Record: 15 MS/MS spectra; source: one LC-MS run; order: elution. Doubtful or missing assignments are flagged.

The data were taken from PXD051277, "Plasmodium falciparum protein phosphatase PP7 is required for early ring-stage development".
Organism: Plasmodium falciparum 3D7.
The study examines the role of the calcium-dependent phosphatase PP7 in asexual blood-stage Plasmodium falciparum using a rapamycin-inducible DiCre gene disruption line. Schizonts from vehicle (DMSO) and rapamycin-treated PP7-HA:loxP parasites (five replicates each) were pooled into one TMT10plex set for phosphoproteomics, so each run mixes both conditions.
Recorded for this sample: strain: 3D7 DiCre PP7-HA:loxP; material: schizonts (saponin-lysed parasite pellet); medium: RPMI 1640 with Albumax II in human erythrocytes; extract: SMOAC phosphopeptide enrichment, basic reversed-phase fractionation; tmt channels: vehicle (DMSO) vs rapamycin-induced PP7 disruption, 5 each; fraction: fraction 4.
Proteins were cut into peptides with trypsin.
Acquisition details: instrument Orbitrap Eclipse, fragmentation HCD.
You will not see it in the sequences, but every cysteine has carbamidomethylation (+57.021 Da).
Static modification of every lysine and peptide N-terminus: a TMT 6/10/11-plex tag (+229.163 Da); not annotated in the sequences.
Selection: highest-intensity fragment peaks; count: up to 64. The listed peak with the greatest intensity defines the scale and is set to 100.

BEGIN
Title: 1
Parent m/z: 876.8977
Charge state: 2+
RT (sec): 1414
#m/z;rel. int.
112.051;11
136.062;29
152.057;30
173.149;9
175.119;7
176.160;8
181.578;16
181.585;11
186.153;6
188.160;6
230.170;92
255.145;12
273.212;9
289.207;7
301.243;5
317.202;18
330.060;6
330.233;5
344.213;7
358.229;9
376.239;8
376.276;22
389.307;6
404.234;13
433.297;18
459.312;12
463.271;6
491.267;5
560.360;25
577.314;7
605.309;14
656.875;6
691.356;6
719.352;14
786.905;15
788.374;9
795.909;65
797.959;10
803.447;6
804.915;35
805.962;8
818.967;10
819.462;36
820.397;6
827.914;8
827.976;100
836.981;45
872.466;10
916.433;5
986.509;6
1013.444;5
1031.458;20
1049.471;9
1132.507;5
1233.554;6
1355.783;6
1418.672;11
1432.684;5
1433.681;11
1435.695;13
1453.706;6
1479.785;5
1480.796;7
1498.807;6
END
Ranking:
* SSSNNSQDT[+79.9663]M[+15.9949]K	55%
* SSSNNS[+79.9663]QDTM[+15.9949]K	45%
Localization is not certain.
Precursor neutral mass: 1751.781 Da
Assigned peaks for the first candidate: intact tag at 230.170, a1 at 289.207, b1 at 317.202, a2 at 376.239, y1 at 376.276, b2 at 404.234, y2-CH4SO at 459.312, a3 at 463.271, b3 at 491.267, a4 at 577.314, b4 at 605.309, a5 at 691.356, b5 at 719.352, b6-H2O at 788.374, prec-H3PO4++ at 827.914, b7-H2O at 916.433, b8-H2O at 1031.458, b8 at 1049.471, b9-H3PO4 at 1132.507

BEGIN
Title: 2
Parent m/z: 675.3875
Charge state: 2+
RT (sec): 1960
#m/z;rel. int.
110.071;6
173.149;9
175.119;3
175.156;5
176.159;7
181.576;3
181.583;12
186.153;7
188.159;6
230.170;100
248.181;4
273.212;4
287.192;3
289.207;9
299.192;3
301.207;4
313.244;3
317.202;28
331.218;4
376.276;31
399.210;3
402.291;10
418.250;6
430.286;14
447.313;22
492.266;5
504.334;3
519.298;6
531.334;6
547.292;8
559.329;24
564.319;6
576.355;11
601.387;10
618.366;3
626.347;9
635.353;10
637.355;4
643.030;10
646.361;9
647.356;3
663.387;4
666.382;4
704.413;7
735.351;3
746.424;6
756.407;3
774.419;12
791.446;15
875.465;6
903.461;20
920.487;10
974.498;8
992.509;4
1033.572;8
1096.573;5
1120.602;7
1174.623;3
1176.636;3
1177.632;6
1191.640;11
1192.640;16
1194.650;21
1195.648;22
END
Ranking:
* SIESQEAK	99%
Calculated mass: 1348.7604 Da
Backbone bonds with an ion: 7 of 7
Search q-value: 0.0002
Precursor neutral mass: 1348.760 Da
Assigned peaks: intact tag at 230.170, a1 at 289.207, b1 at 317.202, y1 at 376.276, a2 at 402.291, b2 at 430.286, y2 at 447.313, a3 at 531.334, b3 at 559.329, y3 at 576.355, a4 at 618.366, b4 at 646.361, prec-H2O++ at 666.382, y4 at 704.413, a5 at 746.424, b5-H2O at 756.407, b5 at 774.419, y5 at 791.446, a6 at 875.465, b6 at 903.461, y6 at 920.487, b7 at 974.498, y7 at 1033.572

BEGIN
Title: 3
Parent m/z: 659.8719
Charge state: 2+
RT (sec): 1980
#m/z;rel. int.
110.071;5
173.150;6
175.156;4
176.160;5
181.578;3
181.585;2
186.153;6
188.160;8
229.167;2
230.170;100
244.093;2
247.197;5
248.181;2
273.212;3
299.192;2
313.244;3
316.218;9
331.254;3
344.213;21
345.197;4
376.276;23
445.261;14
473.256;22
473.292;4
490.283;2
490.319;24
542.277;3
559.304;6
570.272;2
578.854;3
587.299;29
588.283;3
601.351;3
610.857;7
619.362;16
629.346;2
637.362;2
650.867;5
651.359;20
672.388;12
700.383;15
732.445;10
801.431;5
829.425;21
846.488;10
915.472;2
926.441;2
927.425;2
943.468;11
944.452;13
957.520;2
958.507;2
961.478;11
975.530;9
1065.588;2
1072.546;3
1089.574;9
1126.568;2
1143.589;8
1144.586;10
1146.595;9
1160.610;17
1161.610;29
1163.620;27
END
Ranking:
* NENIENK	85%
* NENLENK	15%
The I/L forms fit the peaks equally well.
Calculated mass: 1317.7294 Da
Backbone bonds with an ion: 6 of 6
Precursor neutral mass: 1317.729 Da
Assigned peaks for the first candidate: intact tag at 230.170, int. EN at 244.093, a1 at 316.218, b1 at 344.213, y1 at 376.276, a2 at 445.261, b2 at 473.256, y2-NH3 at 473.292, y2 at 490.319, a3 at 559.304, b3-NH3 at 570.272, b3 at 587.299, y3-H2O at 601.351, y3 at 619.362, prec-H2O++ at 650.867, prec-NH3++ at 651.359, a4 at 672.388, b4 at 700.383, y4 at 732.445, a5 at 801.431, b5 at 829.425, y5 at 846.488, a6 at 915.472, b6-NH3 at 926.441, b6 at 943.468, y6-H2O at 957.520, y6-NH3 at 958.507, y6 at 975.530

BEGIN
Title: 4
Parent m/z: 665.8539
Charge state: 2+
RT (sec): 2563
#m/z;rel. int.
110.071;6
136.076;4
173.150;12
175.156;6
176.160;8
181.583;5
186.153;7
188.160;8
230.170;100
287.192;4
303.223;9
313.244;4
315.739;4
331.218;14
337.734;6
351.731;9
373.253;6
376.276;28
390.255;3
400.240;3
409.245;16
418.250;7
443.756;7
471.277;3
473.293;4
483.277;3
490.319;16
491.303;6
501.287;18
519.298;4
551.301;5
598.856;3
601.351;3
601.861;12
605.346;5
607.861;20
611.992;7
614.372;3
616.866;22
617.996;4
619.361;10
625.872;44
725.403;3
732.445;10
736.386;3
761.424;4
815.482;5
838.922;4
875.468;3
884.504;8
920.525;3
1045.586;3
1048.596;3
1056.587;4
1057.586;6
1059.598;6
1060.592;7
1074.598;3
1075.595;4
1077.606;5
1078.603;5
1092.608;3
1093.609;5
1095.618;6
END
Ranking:
* TST[+79.9663]LENK	98%
Calculated mass: 1329.6947 Da
Backbone bonds with an ion: 6 of 6
Precursor neutral mass: 1329.693 Da
Assigned peaks: intact tag at 230.170, a1 at 303.223, b1 at 331.218, y1 at 376.276, a2 at 390.255, b2-H2O at 400.240, b2 at 418.250, y2-NH3 at 473.293, y2 at 490.319, b3-H3PO4 at 501.287, y3-H2O at 601.351, b4-H3PO4 at 614.372, prec-H3PO4++ at 616.866, y3 at 619.361, y4 at 732.445, y5-H3PO4 at 815.482

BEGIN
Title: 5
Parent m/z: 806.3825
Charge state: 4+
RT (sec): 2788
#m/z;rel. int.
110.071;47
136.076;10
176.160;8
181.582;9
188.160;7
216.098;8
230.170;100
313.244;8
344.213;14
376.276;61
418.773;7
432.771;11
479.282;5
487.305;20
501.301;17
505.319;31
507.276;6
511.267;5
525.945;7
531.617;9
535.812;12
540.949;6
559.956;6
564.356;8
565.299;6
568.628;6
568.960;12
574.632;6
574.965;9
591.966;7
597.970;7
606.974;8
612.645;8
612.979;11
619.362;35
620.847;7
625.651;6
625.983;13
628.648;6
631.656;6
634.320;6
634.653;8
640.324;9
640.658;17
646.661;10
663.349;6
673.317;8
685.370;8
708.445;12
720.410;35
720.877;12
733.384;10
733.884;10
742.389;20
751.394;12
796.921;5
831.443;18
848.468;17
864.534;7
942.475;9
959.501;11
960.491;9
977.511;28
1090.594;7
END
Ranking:
* NYKHS[+79.9663]TSENHT[+79.9663]NTIEQTNEK	45%
* NYKHS[+79.9663]TSENHTNT[+79.9663]IEQTNEK	25%
* NYKHSTS[+79.9663]ENHT[+79.9663]NTIEQTNEK	5%
Localization is not certain.
Precursor neutral mass: 3221.501 Da
Assigned peaks for the first candidate: imm. H at 110.071, imm. Y at 136.076, int. NT at 216.098, intact tag at 230.170, b1 at 344.213, y1 at 376.276, b3++ at 432.771, a2 at 479.282, y2-H2O at 487.305, b4++ at 501.301, y2 at 505.319, b2 at 507.276, b5-H3PO4++ at 535.812, y3 at 619.362, y4 at 720.410, b9-H3PO4++ at 751.394, y5-NH3 at 831.443, y5 at 848.468, b3 at 864.534, y6-H2O at 959.501, y6-NH3 at 960.491, y6 at 977.511, y7 at 1090.594

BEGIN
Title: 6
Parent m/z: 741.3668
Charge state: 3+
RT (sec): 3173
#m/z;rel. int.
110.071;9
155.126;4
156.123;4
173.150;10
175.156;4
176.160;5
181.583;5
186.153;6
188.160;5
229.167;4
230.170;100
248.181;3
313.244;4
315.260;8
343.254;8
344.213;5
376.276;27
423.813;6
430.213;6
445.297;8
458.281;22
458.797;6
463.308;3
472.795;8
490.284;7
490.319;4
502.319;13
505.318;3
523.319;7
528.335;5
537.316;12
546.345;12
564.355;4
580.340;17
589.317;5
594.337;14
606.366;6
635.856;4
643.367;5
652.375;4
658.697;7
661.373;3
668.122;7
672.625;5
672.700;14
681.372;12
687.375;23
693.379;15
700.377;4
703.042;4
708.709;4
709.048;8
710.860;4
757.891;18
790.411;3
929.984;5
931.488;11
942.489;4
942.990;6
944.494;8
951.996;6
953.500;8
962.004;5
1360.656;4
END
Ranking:
* IDKEENM[+15.9949]EDT[+79.9663]SK	60%
* IDKEENM[+15.9949]EDTS[+79.9663]K	40%
Localization is not certain.
Precursor neutral mass: 2221.079 Da
Assigned peaks for the first candidate: intact tag at 230.170, a1 at 315.260, b1 at 343.254, y1 at 376.276, y2-H2O at 445.297, b2 at 458.281, y2 at 463.308, b4++ at 472.795, b5++ at 537.316, y3-H3PO4 at 546.345, b6++ at 594.337, y4-H3PO4 at 661.373, prec-H3PO4+++ at 708.709, prec-H3PO4+++ iso1 at 709.048, y5-H3PO4 at 790.411

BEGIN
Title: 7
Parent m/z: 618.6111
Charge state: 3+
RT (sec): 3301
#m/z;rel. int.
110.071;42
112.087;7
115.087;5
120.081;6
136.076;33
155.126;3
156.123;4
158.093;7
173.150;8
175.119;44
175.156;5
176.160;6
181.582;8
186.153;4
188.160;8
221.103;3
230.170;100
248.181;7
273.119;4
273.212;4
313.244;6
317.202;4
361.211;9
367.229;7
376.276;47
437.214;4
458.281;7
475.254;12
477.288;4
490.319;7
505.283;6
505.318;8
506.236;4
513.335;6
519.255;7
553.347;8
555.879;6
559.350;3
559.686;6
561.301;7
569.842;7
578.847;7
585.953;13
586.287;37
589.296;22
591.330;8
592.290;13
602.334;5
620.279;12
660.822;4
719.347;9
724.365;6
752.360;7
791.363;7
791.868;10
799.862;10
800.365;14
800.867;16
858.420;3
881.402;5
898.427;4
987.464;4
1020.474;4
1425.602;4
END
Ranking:
* MNNYERVNS[+79.9663]FDR	99%
Calculated mass: 1852.8130 Da
Backbone bonds with an ion: 8 of 11
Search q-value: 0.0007
Precursor neutral mass: 1852.811 Da
Assigned peaks: imm. R-NH3 at 112.087, imm. F at 120.081, imm. Y at 136.076, y1-NH3 at 158.093, y1 at 175.119, intact tag at 230.170, y2-NH3 at 273.119, b1 at 361.211, y3 at 437.214, b2 at 475.254, y4-H3PO4 at 506.236, b6++ at 519.255, a3 at 561.301, prec-H3PO4+++ at 585.953, b3 at 589.296, y5-H3PO4 at 620.279, y6-H3PO4 at 719.347, a4 at 724.365, b4 at 752.360, b11-H3PO4++ at 791.363, b11-H3PO4++ iso1 at 791.868, b5 at 881.402, b6-NH3 at 1020.474

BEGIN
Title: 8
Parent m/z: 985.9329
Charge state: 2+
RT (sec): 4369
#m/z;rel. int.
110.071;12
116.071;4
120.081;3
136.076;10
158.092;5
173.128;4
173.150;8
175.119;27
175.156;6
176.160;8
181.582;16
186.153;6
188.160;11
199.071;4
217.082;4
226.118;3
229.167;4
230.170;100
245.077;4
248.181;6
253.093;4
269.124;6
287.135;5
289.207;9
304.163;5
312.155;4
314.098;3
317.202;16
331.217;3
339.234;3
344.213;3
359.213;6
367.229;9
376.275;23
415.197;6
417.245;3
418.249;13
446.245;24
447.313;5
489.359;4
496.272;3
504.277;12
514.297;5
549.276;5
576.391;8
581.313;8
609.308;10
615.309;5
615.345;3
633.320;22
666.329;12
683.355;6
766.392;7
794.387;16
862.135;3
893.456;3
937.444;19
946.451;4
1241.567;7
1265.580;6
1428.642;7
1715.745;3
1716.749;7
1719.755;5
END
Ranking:
* SEYGQVS[+79.9663]YDESLER	65%
* SEYGQVSY[+79.9663]DESLER	30%
Localization is not certain.
Precursor neutral mass: 1969.851 Da
Assigned peaks for the first candidate: imm. Y at 136.076, y1-NH3 at 158.092, y1 at 175.119, intact tag at 230.170, y2-NH3 at 287.135, a1 at 289.207, y2 at 304.163, b1 at 317.202, y3 at 417.245, a2 at 418.249, b2 at 446.245, y4 at 504.277, a3 at 581.313, b3 at 609.308, y5-H2O at 615.309, y5 at 633.320, b4 at 666.329, a5 at 766.392, b5 at 794.387, b6 at 893.456

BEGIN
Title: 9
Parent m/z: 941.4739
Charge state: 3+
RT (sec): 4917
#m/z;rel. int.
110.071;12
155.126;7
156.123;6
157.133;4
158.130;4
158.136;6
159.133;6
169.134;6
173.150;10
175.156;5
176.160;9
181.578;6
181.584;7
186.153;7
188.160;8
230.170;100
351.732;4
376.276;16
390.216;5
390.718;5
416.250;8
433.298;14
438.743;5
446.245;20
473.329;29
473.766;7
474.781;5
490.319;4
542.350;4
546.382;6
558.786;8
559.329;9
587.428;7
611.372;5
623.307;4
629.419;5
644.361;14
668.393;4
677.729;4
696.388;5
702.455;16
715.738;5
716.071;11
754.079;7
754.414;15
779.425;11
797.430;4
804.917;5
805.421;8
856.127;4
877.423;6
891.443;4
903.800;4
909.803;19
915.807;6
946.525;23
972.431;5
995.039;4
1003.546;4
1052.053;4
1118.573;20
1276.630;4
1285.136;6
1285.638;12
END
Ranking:
* TDIHT[+79.9663]PVLNNEVETQEM[+15.9949]LGK	85%
Calculated mass: 2821.3975 Da
Backbone bonds with an ion: 6 of 19
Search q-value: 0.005
Precursor neutral mass: 2821.400 Da
Assigned peaks: imm. H at 110.071, intact tag at 230.170, y1 at 376.276, b5-H3PO4++ at 390.216, y2 at 433.298, b6-H3PO4++ at 438.743, b2 at 446.245, y3 at 546.382, b3 at 559.329, y4-CH4SO at 629.419, a4 at 668.393, b4 at 696.388, b5-H3PO4 at 779.425, b13-H2O++ at 877.423

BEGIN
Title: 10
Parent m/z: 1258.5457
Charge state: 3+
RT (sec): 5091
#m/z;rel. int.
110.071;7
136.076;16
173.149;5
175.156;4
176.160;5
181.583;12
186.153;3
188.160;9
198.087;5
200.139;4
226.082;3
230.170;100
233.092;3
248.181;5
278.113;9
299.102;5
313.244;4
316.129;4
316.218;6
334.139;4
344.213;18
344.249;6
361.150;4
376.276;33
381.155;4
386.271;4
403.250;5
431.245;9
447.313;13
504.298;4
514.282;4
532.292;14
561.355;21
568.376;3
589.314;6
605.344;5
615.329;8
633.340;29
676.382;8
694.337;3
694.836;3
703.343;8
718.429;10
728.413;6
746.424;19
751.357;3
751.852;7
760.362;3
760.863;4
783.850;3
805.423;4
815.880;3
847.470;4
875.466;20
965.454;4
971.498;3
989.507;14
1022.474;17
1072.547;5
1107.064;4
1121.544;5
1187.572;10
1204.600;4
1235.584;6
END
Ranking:
* NSTTIENM[+15.9949]DM[+15.9949]Y[+79.9663]SQEYNIYNVGCEDNAK	35%
* NSTTIENM[+15.9949]DM[+15.9949]YS[+79.9663]QEYNIYNVGCEDNAK	25%
* NSTTIENM[+15.9949]DM[+15.9949]YSQEY[+79.9663]NIYNVGCEDNAK	20%
* NSTTIENM[+15.9949]DM[+15.9949]YSQEYNIY[+79.9663]NVGCEDNAK	15%
Localization is not certain.
Precursor neutral mass: 3772.615 Da
Assigned peaks for the first candidate: imm. Y at 136.076, intact tag at 230.170, int. YN at 278.113, a1 at 316.218, b1 at 344.213, y1 at 376.276, a2 at 403.250, b2 at 431.245, y2 at 447.313, a3 at 504.298, b3-H2O at 514.282, b3 at 532.292, y3 at 561.355, a4 at 605.344, b4-H2O at 615.329, b4 at 633.340, y4 at 676.382, a5 at 718.429, b5-H2O at 728.413, b5 at 746.424, y5 at 805.423, a6 at 847.470, b6 at 875.466, y6 at 965.454, b7-H2O at 971.498, b7 at 989.507, y7 at 1022.474, b8-CH4SO at 1072.547, y8 at 1121.544, b9-CH4SO at 1187.572, y9 at 1235.584

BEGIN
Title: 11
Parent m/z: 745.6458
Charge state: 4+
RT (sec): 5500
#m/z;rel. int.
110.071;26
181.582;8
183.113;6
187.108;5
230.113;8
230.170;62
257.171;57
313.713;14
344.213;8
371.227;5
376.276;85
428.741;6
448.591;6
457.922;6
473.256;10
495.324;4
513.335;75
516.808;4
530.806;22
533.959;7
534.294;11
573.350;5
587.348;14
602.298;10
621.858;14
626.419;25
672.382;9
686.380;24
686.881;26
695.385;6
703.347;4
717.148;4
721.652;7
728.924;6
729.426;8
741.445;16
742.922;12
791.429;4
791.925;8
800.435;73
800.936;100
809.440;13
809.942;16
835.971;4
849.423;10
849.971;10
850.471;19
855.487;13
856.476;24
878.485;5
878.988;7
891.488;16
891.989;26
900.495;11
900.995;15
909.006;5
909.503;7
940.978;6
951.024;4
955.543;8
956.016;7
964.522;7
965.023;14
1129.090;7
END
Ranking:
* NEETKLS[+79.9663]EIDVTQVNDIHK	99%
Calculated mass: 2978.5570 Da
Backbone bonds with an ion: 12 of 18
Precursor neutral mass: 2978.554 Da
Assigned peaks: imm. H at 110.071, int. TQ at 230.113, intact tag at 230.170, y2++ at 257.171, y3++ at 313.713, b1 at 344.213, y4++ at 371.227, y1 at 376.276, b2 at 473.256, y2-H2O at 495.324, y2 at 513.335, b5++ at 530.806, b6++ at 587.348, b3 at 602.298, b7-H3PO4++ at 621.858, y3 at 626.419, b8-H3PO4++ at 686.380, b8-H3PO4++ iso1 at 686.881, b4 at 703.347, y4 at 741.445, b9-H3PO4++ at 742.922, b10-H3PO4++ at 800.435, b10-H3PO4++ iso1 at 800.936, b10++ at 849.423, b11-H3PO4++ at 849.971, b11-H3PO4++ iso1 at 850.471, y5 at 855.487, b12-H3PO4++ at 900.495, b12-H3PO4++ iso1 at 900.995, b13-H3PO4++ at 964.522, b13-H3PO4++ iso1 at 965.023

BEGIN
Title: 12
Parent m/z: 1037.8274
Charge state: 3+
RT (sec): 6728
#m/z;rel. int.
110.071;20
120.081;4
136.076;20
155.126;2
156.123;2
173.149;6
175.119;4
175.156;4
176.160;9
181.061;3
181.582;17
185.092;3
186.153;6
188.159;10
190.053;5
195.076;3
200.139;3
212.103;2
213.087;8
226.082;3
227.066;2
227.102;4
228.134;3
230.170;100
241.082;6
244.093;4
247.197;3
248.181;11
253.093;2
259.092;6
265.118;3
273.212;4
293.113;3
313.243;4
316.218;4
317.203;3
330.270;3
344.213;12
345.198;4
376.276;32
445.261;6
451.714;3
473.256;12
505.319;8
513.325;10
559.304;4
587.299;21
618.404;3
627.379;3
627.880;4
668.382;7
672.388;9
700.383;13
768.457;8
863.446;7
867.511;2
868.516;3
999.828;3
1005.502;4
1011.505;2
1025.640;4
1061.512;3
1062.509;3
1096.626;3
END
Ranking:
* NENIYES[+79.9663]YEEYDIDKYEK	70%
* NENIYESYEEY[+79.9663]DIDKYEK	20%
* NENIYESY[+79.9663]EEYDIDKYEK	10%
Localization is not certain.
Precursor neutral mass: 3110.460 Da
Assigned peaks for the first candidate: imm. Y at 136.076, intact tag at 230.170, a1 at 316.218, b1 at 344.213, y1 at 376.276, a2 at 445.261, b2 at 473.256, y2 at 505.319, y4++ at 513.325, a3 at 559.304, b3 at 587.299, y6++ at 627.379, y6++ iso1 at 627.880, y3 at 668.382, a4 at 672.388, b4 at 700.383, b5 at 863.446, y12-H3PO4++ at 1011.505, y4 at 1025.640, b7-H3PO4 at 1061.512, b7-H3PO4 iso1 at 1062.509

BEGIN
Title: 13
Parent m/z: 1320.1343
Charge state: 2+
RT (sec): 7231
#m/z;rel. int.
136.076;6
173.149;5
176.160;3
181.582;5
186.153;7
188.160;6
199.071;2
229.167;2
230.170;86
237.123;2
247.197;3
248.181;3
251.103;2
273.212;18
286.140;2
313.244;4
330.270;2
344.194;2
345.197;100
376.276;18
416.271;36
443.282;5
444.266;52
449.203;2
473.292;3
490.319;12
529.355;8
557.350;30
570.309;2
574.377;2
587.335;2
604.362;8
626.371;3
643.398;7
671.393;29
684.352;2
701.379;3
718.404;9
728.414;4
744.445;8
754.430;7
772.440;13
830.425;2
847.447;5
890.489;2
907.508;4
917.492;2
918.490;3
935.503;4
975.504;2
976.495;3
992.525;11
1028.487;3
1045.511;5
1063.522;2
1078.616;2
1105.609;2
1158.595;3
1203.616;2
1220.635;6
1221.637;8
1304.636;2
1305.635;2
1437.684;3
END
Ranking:
* DVLNTYGIDY[+79.9663]LSEENNNK	55%
* DVLNTYGIDYLS[+79.9663]EENNNK	45%
Localization is not certain.
Precursor neutral mass: 2638.254 Da
Assigned peaks for the first candidate: imm. Y at 136.076, intact tag at 230.170, int. GID at 286.140, b1 at 345.197, y1 at 376.276, a2 at 416.271, b2 at 444.266, int. YGID at 449.203, y2-NH3 at 473.292, y2 at 490.319, a3 at 529.355, b3 at 557.350, y3-NH3 at 587.335, y3 at 604.362, a4 at 643.398, b4 at 671.393, y4-NH3 at 701.379, y4 at 718.404, a5 at 744.445, b5-H2O at 754.430, b5 at 772.440, y5-NH3 at 830.425, y5 at 847.447, a6 at 907.508, b6-H2O at 917.492, b6-H2O iso1 at 918.490, b6 at 935.503, b7-NH3 at 975.504, y6 at 976.495, b7 at 992.525, y7-H2O at 1045.511, y7 at 1063.522, b8 at 1105.609, y8-H2O at 1158.595, b9-NH3 at 1203.616, b9 at 1220.635, b9 iso1 at 1221.637

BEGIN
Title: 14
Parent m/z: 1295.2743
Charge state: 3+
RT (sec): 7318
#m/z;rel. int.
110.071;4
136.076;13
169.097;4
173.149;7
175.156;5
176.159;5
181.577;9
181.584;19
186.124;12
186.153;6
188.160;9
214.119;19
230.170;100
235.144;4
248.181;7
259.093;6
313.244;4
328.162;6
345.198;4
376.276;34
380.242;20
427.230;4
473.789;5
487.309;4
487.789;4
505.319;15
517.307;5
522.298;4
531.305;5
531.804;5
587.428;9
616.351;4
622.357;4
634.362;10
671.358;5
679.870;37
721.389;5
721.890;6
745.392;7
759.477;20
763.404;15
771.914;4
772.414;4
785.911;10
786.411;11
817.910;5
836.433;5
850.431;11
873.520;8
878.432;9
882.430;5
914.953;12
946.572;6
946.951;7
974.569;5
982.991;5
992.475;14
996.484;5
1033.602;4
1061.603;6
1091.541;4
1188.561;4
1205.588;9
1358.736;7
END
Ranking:
* KGDNTSLS[+79.9663]DM[+15.9949]EEEYVNVNVNVNDEEEK	90%
* KGDNTS[+79.9663]LSDM[+15.9949]EEEYVNVNVNVNDEEEK	5%
Localization is not certain.
Calculated mass: 3882.7963 Da
Backbone bonds with an ion: 13 of 26
Precursor neutral mass: 3882.801 Da
Assigned peaks for the first candidate: imm. Y at 136.076, int. VN-CO at 186.124, int. VN at 214.119, intact tag at 230.170, int. EE at 259.093, int. NVN at 328.162, y1 at 376.276, b3++ at 380.242, int. VNVN at 427.230, y2-H2O at 487.309, b5++ at 487.789, y2 at 505.319, b6-H2O++ at 522.298, b6++ at 531.305, b6++ iso1 at 531.804, b1 at 587.428, y3-H2O at 616.351, b8-H3PO4++ at 622.357, y3 at 634.362, b9-H3PO4++ at 679.870, y4-H2O at 745.392, b3 at 759.477, y4 at 763.404, b11-H3PO4++ at 817.910, b4 at 873.520, y5 at 878.432, b12-H3PO4++ at 882.430, a5 at 946.572, b13-H3PO4++ at 946.951, b5 at 974.569, y6 at 992.475, a6 at 1033.602, b6 at 1061.603, y7 at 1091.541, y8-NH3 at 1188.561, y8 at 1205.588, b9-H3PO4 at 1358.736

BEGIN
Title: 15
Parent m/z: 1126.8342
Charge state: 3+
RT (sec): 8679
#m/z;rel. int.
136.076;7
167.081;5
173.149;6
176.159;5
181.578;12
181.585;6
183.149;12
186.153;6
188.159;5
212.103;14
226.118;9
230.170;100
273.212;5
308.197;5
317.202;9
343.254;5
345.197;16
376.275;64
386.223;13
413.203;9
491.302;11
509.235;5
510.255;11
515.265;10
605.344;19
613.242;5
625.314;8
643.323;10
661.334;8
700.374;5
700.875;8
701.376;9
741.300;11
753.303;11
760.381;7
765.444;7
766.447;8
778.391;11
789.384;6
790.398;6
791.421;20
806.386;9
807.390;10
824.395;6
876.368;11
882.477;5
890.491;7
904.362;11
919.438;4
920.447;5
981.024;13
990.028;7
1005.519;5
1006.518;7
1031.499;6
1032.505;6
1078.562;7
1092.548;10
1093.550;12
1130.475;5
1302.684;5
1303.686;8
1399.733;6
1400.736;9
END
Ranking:
* SS[+79.9663]EQYPQPNLS[+79.9663]DEDPPISDVWNDK	95%
Calculated mass: 3377.4784 Da
Backbone bonds with an ion: 13 of 23
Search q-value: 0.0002
Precursor neutral mass: 3377.481 Da
Assigned peaks: imm. Y at 136.076, intact tag at 230.170, int. PPI at 308.197, b1 at 317.202, y1 at 376.275, b2-H3PO4 at 386.223, int. PISD at 413.203, y2 at 491.302, int. PPISD at 510.255, b3-H3PO4 at 515.265, y3 at 605.344, b3 at 613.242, b4-H3PO4 at 643.323, y10++ at 700.374, y10++ iso1 at 700.875, y10++ iso2 at 701.376, b4 at 741.300, y4 at 791.421, b5-H3PO4 at 806.386, a5 at 876.368, y5 at 890.491, b5 at 904.362, y6 at 1005.519, b7-H3PO4 at 1031.499, b7-H3PO4 iso1 at 1032.505, y7 at 1092.548, y7 iso1 at 1093.550, y9 at 1302.684, y10 at 1399.733, y10 iso1 at 1400.736